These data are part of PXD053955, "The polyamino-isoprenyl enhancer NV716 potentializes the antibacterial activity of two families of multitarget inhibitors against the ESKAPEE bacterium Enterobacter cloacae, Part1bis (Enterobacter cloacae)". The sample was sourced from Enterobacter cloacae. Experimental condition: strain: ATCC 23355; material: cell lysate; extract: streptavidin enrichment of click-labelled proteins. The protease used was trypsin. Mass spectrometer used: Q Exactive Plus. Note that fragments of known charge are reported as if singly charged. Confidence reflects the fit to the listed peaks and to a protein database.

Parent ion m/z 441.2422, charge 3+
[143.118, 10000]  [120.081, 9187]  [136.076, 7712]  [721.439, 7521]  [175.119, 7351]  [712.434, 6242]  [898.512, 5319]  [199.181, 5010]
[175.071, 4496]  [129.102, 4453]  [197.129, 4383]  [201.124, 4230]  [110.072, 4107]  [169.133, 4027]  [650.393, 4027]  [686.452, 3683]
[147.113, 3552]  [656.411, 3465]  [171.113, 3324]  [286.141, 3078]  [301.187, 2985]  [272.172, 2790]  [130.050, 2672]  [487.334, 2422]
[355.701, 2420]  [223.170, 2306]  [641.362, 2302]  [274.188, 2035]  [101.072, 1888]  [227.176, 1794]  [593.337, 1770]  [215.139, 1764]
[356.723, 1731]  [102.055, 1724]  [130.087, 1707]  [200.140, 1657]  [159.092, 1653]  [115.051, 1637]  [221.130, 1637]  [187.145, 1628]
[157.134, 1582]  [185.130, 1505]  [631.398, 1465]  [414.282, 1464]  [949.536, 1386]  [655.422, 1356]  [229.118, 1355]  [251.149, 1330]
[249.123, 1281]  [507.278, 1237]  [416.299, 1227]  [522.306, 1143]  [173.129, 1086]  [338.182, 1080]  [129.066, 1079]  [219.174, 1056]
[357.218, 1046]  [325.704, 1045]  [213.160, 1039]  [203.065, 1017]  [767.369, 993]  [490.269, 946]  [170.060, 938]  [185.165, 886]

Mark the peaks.
y1 = 147.113 | y3 = 416.299 | y4 = 487.334 | y5 = 650.393 | y5²⁺ = 325.704 | y6 = 721.439 | y8 = 949.536 | b2 = 203.065 | y1-H2O = 129.102 | y1-NH3 = 130.087 | y3-NH3²⁺ = 200.140 | a2 = 175.071 | int GLD = 286.141 | imm(Y) = 136.076

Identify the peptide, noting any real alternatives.
DSGLDIAYALRK, probability 99%

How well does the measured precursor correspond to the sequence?
The theoretical value, m/z 441.2419, yields a relative error of +0.8 ppm.

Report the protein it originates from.
Ketol-acid reductoisomerase (NADP(+)) (ilvC, A0A7H8UBH1), residues 58 to 69.

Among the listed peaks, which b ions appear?
b2.